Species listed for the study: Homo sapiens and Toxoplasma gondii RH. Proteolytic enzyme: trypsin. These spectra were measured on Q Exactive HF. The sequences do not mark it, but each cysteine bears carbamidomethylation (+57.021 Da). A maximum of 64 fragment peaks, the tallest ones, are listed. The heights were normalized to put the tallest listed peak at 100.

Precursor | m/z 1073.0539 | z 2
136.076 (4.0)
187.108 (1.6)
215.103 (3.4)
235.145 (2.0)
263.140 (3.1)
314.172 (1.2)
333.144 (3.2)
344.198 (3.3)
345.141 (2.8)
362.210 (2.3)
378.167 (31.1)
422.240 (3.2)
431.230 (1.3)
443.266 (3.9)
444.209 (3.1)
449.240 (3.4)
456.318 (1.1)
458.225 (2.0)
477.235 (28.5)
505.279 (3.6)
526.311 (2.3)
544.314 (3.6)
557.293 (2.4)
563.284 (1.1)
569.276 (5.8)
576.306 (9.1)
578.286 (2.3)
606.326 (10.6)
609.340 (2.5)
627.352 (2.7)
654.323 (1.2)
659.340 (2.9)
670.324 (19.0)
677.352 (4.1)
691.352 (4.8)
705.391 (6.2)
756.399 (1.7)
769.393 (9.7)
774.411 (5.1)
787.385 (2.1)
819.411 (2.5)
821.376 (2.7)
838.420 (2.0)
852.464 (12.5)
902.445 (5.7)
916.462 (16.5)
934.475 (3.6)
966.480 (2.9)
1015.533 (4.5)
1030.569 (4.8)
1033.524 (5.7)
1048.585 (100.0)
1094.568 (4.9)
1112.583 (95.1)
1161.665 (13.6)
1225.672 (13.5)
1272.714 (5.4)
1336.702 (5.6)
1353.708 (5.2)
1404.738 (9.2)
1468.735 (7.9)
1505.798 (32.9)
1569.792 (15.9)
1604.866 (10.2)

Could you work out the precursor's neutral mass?
The m/z less the proton mass (1.00728), all multiplied by 2, is 2144.093 Da.

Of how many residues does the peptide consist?
It has 18 residues.

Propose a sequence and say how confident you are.
DVYVVTDQIPVFVTM[+15.9949]FQK, secure, 99%

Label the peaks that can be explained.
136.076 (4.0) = imm Y
187.108 (1.6) = a2
215.103 (3.4) = b2
235.145 (2.0) = VY-CO internal
263.140 (3.1) = VY internal
314.172 (1.2) = n/a
333.144 (3.2) = n/a
344.198 (3.3) = PVF internal
345.141 (2.8) = TDQ internal
362.210 (2.3) = VYV internal
378.167 (31.1) = b3
422.240 (3.2) = y3
431.230 (1.3) = n/a
443.266 (3.9) = PVFV internal
444.209 (3.1) = VTDQ internal
449.240 (3.4) = a4
456.318 (1.1) = n/a
458.225 (2.0) = TDQI internal
477.235 (28.5) = b4
505.279 (3.6) = y4-CH4SO
526.311 (2.3) = n/a
544.314 (3.6) = PVFVT internal
557.293 (2.4) = n/a
563.284 (1.1) = n/a
569.276 (5.8) = y4
576.306 (9.1) = b5
578.286 (2.3) = n/a
606.326 (10.6) = y5-CH4SO
609.340 (2.5) = n/a
627.352 (2.7) = n/a
654.323 (1.2) = n/a
659.340 (2.9) = b6-H2O
670.324 (19.0) = y5
677.352 (4.1) = b6
691.352 (4.8) = PVFVTM[+15.9949] internal
705.391 (6.2) = y6-CH4SO
756.399 (1.7) = n/a
769.393 (9.7) = y6
774.411 (5.1) = n/a
787.385 (2.1) = n/a
819.411 (2.5) = n/a
821.376 (2.7) = n/a
838.420 (2.0) = n/a
852.464 (12.5) = y7-CH4SO
902.445 (5.7) = n/a
916.462 (16.5) = y7
934.475 (3.6) = n/a
966.480 (2.9) = n/a
1015.533 (4.5) = y8
1030.569 (4.8) = n/a
1033.524 (5.7) = b9
1048.585 (100.0) = y9-CH4SO
1094.568 (4.9) = y9-H2O
1112.583 (95.1) = y9
1161.665 (13.6) = y10-CH4SO
1225.672 (13.5) = y10
1272.714 (5.4) = n/a
1336.702 (5.6) = y11-NH3
1353.708 (5.2) = n/a
1404.738 (9.2) = n/a
1468.735 (7.9) = n/a
1505.798 (32.9) = y13-CH4SO
1569.792 (15.9) = y13
1604.866 (10.2) = y14-CH4SO